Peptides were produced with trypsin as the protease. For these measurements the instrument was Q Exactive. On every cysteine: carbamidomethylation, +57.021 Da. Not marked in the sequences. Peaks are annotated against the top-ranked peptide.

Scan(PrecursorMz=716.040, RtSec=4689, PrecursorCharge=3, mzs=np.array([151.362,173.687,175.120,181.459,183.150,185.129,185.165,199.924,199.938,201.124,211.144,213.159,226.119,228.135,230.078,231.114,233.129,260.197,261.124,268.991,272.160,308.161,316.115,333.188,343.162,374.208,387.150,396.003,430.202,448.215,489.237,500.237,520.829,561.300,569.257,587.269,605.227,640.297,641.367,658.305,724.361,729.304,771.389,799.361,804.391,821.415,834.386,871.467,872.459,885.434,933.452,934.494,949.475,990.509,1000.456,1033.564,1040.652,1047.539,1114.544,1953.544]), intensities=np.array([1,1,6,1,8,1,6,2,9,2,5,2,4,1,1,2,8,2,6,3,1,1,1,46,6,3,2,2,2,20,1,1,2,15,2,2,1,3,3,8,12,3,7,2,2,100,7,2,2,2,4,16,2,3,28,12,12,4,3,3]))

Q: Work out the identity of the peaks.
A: y1+ at 175.120; y3+ at 333.188; y4+ at 448.215; y5+ at 561.300; y6+ at 724.361; y7+ at 821.415; y8+ at 934.494; y9+ at 1033.564; b3+ at 272.160; b6+ at 587.269; b7+ at 658.305; b8+ at 771.389; b9+ at 885.434; b10+ at 1000.456; y4-H2O+ at 430.202; y7-NH3+ at 804.391; b6-H2O+ at 569.257; b7-H2O+ at 640.297; internal-LP-CO at 183.150; internal-IA at 185.129; internal-IV-CO at 185.165; internal-LP at 211.144; internal-IV at 213.159; internal-IN at 228.135; internal-ND at 230.078; internal-PY-CO at 233.129; internal-PY at 261.124; internal-AED at 316.115; internal-IND at 343.162; internal-LPY at 374.208; internal-AEDA at 387.150; internal-PYIN(deam) at 489.237

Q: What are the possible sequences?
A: TGIAEDAINDIVLPYIN(deam)SAR
Confidence: 99%

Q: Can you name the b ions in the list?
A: b3, b6, b7, b8, b9 and b10.

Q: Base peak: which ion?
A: m/z 821.415 is identified as y7+, representing the last 7 residues (PYINSAR), charge 1+.

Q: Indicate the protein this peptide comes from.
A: Dipeptidase (FUT82_00965, A0A0B7H1H7, Treponema phagedenis), residues 126 to 145.